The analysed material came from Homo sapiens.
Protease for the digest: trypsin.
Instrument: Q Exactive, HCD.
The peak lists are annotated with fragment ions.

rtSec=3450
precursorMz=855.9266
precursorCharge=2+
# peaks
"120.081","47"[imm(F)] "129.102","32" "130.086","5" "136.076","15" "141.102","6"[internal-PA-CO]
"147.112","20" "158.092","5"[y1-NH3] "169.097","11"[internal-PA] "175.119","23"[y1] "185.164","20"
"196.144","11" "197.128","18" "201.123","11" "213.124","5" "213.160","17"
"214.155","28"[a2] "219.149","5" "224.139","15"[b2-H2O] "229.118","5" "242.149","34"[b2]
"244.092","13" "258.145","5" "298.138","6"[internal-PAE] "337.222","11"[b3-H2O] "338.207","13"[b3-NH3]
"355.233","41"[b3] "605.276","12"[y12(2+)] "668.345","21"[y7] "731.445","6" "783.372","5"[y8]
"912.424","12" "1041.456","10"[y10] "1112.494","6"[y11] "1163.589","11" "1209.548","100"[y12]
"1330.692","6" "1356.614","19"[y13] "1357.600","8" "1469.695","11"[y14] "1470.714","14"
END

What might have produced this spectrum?
QLLFPAEEDNGAGPPR
Probability: 99%

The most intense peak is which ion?
m/z 1209.548, ion y12, the last 12 residues (PAEEDNGAGPPR), charge 1+.

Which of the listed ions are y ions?
y1, y7, y8, y10, y11, y12, y13 and y14.

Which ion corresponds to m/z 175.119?
m/z 175.119 corresponds to y1, i.e. the last residue (R), charge 1+.